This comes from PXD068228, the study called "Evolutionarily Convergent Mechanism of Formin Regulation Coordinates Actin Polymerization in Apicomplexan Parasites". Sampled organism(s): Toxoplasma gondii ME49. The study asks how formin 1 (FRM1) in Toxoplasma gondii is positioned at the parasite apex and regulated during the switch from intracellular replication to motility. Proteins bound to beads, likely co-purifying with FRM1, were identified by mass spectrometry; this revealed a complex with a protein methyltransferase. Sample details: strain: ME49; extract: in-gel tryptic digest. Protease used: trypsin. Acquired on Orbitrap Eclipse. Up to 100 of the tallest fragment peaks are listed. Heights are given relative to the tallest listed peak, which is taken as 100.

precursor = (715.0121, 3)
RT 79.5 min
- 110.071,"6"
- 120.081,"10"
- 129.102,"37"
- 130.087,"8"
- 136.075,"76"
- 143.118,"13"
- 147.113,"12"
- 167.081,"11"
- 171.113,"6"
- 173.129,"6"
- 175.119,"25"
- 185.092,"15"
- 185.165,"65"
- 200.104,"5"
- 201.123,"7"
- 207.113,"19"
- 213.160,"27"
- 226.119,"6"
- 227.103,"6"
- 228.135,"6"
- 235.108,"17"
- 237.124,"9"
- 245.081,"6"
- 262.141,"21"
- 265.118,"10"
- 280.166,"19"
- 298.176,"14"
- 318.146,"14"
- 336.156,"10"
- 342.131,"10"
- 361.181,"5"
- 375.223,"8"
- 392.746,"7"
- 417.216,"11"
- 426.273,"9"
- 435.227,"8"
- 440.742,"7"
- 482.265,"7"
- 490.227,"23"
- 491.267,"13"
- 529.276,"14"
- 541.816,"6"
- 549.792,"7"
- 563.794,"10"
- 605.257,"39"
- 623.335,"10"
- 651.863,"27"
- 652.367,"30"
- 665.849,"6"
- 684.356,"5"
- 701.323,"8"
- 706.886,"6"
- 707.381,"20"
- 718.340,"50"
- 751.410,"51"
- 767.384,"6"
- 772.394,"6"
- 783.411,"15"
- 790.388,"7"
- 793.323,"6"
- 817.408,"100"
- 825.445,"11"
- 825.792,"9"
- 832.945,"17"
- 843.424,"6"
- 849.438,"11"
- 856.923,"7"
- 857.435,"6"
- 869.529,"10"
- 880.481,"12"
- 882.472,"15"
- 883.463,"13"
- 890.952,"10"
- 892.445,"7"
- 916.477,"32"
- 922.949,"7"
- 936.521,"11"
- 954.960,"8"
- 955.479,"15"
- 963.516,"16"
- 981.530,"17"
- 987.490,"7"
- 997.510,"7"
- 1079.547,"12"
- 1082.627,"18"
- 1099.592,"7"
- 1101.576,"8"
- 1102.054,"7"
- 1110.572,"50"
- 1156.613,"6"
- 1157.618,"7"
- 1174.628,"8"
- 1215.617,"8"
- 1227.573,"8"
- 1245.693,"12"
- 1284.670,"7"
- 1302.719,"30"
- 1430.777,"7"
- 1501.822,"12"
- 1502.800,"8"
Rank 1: AYTVLNQC(cam)NYVVLDEADR (99%)
Molecular formula: C92H143N25O32S
Precursor mass error: +4.3 ppm
Intensity explained: 31%
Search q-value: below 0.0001
Species: Toxoplasma gondii
Observed mass: 2142.014 Da
Fragment assignments: {"136.075": "Imm-Y", "175.119": "y1", "207.113": "a2", "235.108": "b2", "318.146": "b3-H2O", "336.156": "b3", "361.181": "y3", "417.216": "b4-H2O", "435.227": "b4", "490.227": "y4", "605.257": "y5", "701.323": "y6-NH3", "718.340": "y6", "772.394": "b7-H2O", "817.408": "y7", "916.477": "y8", "954.960": "y16^2", "1079.547": "y9"}
Probably co-isolated: IVPSIKPEDLTYAQGYGGVRPQLIDK, 4+, precursor 715.14. Ions: y1 147.113, b2 213.160, y2 262.141, y3 375.223, y7 869.529, y11 1245.693, y12 1302.719, y13 1430.777, y14 1501.822